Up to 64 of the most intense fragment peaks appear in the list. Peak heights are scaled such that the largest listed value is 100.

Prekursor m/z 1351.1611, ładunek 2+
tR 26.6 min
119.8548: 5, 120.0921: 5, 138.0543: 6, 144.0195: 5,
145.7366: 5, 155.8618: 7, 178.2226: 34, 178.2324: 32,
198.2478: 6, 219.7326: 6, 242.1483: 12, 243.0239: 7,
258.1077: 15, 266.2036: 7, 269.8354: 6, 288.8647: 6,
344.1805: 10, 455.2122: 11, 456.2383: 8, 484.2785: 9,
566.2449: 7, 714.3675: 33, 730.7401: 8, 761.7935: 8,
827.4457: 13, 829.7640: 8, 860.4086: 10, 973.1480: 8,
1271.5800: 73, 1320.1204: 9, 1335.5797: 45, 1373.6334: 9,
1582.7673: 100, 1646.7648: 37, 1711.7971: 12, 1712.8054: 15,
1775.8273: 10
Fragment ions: y7 860.4086, y12 1335.5797, y15 +PLT 1646.7648, y16 +E 1775.8273, b4 484.2785, b6 +TE 714.3675, b7 +L 827.4457, y12-CH4SO 1271.5800, y15-CH4SO 1582.7673, int. TEL 344.1805
Possible peptides:
1. LLQETELVEPLTPSGAM[Dioxidation]PNQAQM[Oxidation]R [35%]

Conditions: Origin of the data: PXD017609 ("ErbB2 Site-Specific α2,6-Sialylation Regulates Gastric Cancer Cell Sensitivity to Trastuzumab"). Origin (species): Homo sapiens. ErbB2 immunoprecipitation, SDS-PAGE, ~185 kDa band excised, reduced, alkylated, in-gel trypsin digestion; nanoLC C18 on Orbitrap Fusion Lumos, top-10 DDA with HexNAc oxonium ion (m/z 204.087) triggered stepped HCD and CID. Recorded for this sample: material: ErbB2 immunoprecipitate, gel band. Digestion: trypsin. The fragmentation method was HCD.